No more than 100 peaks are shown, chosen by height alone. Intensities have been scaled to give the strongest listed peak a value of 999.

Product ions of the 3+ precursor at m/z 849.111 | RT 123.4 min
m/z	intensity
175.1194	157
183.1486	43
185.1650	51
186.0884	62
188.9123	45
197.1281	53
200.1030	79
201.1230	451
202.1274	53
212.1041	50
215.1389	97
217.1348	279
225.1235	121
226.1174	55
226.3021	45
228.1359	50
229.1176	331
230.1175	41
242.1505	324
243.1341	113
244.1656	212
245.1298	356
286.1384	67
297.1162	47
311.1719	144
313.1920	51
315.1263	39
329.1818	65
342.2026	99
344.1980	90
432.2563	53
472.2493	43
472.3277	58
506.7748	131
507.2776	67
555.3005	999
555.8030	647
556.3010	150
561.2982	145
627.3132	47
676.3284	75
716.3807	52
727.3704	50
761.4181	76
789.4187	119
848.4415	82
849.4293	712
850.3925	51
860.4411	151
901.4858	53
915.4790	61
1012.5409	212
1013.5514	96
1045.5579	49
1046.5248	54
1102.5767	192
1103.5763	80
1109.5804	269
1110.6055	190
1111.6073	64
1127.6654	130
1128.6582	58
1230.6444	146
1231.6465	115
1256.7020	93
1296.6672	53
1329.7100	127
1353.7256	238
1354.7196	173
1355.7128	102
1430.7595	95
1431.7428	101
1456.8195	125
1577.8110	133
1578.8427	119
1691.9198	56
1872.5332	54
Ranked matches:
* DLLEANAQIFTVQGK[Carbamidomethyl]ALDEVASR (confidence 75%)
Assignments: y1 175.1194 | a2 201.1230 | a2 13C 202.1274 | b2 229.1176 | internal-TVQ-H2O 311.1719 | internal-TVQ 329.1818 | b3 342.2026 | y4 432.2563 | y5 561.2982 | y6 676.3284 | b7 727.3704 | y7 789.4187 | y8 860.4411 | y16-NH3^2+ 901.4858 | y9 1045.5579 | y10 1102.5767 | y10 13C 1103.5763 | y11 1230.6444 | y11 13C 1231.6465 | y12 1329.7100 | y13 1430.7595 | y14 1577.8110

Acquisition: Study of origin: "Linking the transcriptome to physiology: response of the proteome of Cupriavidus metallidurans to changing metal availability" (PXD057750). Species sampled: Cupriavidus metallidurans CH34. Experimental condition: medium: Tris-buffered mineral salt medium with sodium gluconate. Digestion was done with trypsin. Fragment spectra were generated by HCD and measured on Orbitrap Exploris 480.